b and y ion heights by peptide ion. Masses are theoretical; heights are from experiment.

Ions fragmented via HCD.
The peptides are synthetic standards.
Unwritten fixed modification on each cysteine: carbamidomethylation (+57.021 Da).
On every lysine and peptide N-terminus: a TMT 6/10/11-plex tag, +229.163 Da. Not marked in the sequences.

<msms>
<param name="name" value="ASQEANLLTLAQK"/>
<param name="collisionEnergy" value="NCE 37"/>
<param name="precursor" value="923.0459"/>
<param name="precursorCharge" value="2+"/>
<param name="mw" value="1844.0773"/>
<m_z>301.207 376.276 388.239 504.334 516.298 575.371 645.341 688.456 716.378 789.503 830.421 902.587 943.505 1056.589 1157.636 1200.751 1270.720 1341.758</m_z>
<abundance>0.160 1.000 0.070 0.130 0.070 0.140 0.130 0.060 0.070 0.090 0.190 0.050 0.130 0.080 0.040 0.020 0.020 0.020</abundance>
<annotation>"b1" "y1" "b2" "y2" "b3" "y3" "b4" "y4" "b5" "y5" "b6" "y6" "b7" "b8" "b9" "y9" "b10" "b11"</annotation>
</msms>

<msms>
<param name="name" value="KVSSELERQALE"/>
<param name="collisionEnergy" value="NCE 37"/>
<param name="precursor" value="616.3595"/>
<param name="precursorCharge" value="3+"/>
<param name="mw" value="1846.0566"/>
<m_z>148.060 261.145 294.218 343.752 387.268 430.784 460.240 495.305 551.847 587.428 694.419 745.384 758.448 793.967 858.468 987.511 989.603 1074.543 1161.575 1260.643</m_z>
<abundance>0.370 0.280 0.540 0.300 0.280 0.200 0.040 1.000 0.760 0.130 0.550 0.100 0.120 0.140 0.320 0.070 0.080 0.300 0.340 0.260</abundance>
<annotation>"y1" "y2" "b1++" "b2++" "b3++" "b4++" "y4" "b5++" "b6++" "b1" "b8++" "y6" "b9++" "b10++" "y7" "y8" "b5" "y9" "y10" "y11"</annotation>
</msms>

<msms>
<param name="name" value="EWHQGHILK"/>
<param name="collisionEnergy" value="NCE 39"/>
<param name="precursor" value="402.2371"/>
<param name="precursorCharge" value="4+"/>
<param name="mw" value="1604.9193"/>
<m_z>335.502 341.679 359.213 370.255 376.276 405.708 434.219 489.360 502.749 545.292 602.444 682.351 796.524 810.410 867.431</m_z>
<abundance>0.030 0.100 0.370 0.030 1.000 0.210 0.210 0.790 0.100 0.190 0.090 0.180 0.010 0.100 0.110</abundance>
<annotation>"b6+++" "b3++" "b1" "y4++" "y1" "b4++" "b5++" "y2" "b6++" "b2" "y3" "b3" "y5" "b4" "b5"</annotation>
</msms>

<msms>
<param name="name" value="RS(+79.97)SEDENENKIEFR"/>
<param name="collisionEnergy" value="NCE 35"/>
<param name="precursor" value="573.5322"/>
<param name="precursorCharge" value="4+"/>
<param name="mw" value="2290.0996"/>
<m_z>175.119 193.639 277.138 320.654 322.187 442.689 451.230 461.290 507.211 518.311 564.232 564.314 576.605 582.832 614.300 628.753 639.854 657.314 704.375 706.337 761.889 826.410 869.926</m_z>
<abundance>0.910 0.160 0.410 0.050 1.000 0.590 0.070 0.080 0.130 0.350 0.100 0.300 0.280 0.180 0.110 0.130 0.380 0.300 0.650 0.130 0.430 0.080 0.270</abundance>
<annotation>"y1" "b1++" "b2++" "b3++" "y2" "b5++" "y3" "y5++" "b6++" "y6++" "b7++" "y4" "b10+++" "y7++" "b11+++" "b8++" "y8++" "b12+++" "y9++" "b13+++" "y10++" "y11++" "y12++"</annotation>
</msms>

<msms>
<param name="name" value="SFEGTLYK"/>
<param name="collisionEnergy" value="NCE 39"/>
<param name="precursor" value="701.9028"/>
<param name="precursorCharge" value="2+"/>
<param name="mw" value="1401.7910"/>
<m_z>317.202 376.276 464.271 539.339 593.313 650.335 652.423 751.382 753.471 810.492 864.466 939.535 1027.530 1086.603</m_z>
<abundance>0.830 1.000 0.420 0.860 0.720 0.360 0.360 0.830 0.170 0.540 0.520 0.210 0.230 0.150</abundance>
<annotation>"b1" "y1" "b2" "y2" "b3" "b4" "y3" "b5" "y4" "y5" "b6" "y6" "b7" "y7"</annotation>
</msms>

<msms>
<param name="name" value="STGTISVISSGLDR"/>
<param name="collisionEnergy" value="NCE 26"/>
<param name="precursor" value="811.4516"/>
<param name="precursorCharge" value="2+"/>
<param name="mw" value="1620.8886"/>
<m_z>175.119 290.146 317.202 418.250 460.251 475.271 547.283 576.319 634.315 689.403 776.435 875.504 933.500 988.588 1162.652 1204.653 1219.673 1305.701 1447.784</m_z>
<abundance>1.000 0.040 0.260 0.140 0.040 0.080 0.060 0.170 0.130 0.240 0.170 0.230 0.200 0.260 0.040 0.110 0.020 0.180 0.400</abundance>
<annotation>"y1" "y2" "b1" "b2" "y4" "b3" "y5" "b4" "y6" "b5" "b6" "b7" "y9" "b8" "b10" "y12" "b11" "y13" "b13"</annotation>
</msms>

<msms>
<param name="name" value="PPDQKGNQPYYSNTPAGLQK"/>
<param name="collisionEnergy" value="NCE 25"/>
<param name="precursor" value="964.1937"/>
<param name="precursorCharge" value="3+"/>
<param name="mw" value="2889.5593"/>
<m_z>376.276 421.768 504.334 512.813 539.303 598.345 662.375 674.440 784.420 792.433 842.530 873.964 917.480 974.502 1025.026 1057.620 1137.581 1144.652 1176.639 1194.123 1258.153 1282.679 1307.716 1567.832</m_z>
<abundance>0.160 0.200 0.120 0.100 0.450 0.100 0.740 0.210 0.120 0.420 0.860 0.400 0.200 0.260 1.000 0.110 0.100 0.370 0.790 0.160 0.120 0.170 0.160 0.160</abundance>
<annotation>"y1" "y6++" "y2" "b5++" "b3" "b7++" "b8++" "y4" "y12++" "b10++" "y6" "b11++" "b12++" "b13++" "b14++" "y8" "b17++" "y9" "y17++" "b18++" "b19++" "y19++" "y10" "y12"</annotation>
</msms>

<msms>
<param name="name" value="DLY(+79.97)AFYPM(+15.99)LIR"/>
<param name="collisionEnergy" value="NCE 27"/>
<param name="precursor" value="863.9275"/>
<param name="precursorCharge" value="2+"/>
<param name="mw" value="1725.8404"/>
<m_z>175.119 288.203 345.197 401.287 458.281 645.375 701.311 772.348 808.439 919.416 955.507 1026.544 1082.480 1269.574 1326.568 1382.658 1552.736</m_z>
<abundance>0.520 0.100 0.730 0.100 0.220 0.690 0.230 0.170 0.200 0.410 0.050 0.130 1.000 0.130 0.060 0.260 0.140</abundance>
<annotation>"y1" "y2" "b1" "y3" "b2" "y5" "b3" "b4" "y6" "b5" "y7" "y8" "b6" "y9" "b8" "y10" "b10"</annotation>
</msms>

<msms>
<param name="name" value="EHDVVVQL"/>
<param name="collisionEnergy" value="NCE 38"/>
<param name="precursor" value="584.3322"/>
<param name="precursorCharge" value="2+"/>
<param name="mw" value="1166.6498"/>
<m_z>132.102 260.160 355.687 359.213 405.221 454.756 496.272 518.785 611.299 672.393 710.367 809.435 908.504</m_z>
<abundance>0.040 0.080 1.000 0.060 0.310 0.020 0.070 0.010 0.660 0.100 0.580 0.490 0.140</abundance>
<annotation>"y1" "y2" "b4++" "b1" "b5++" "b6++" "b2" "b7++" "b3" "y6" "b4" "b5" "b6"</annotation>
</msms>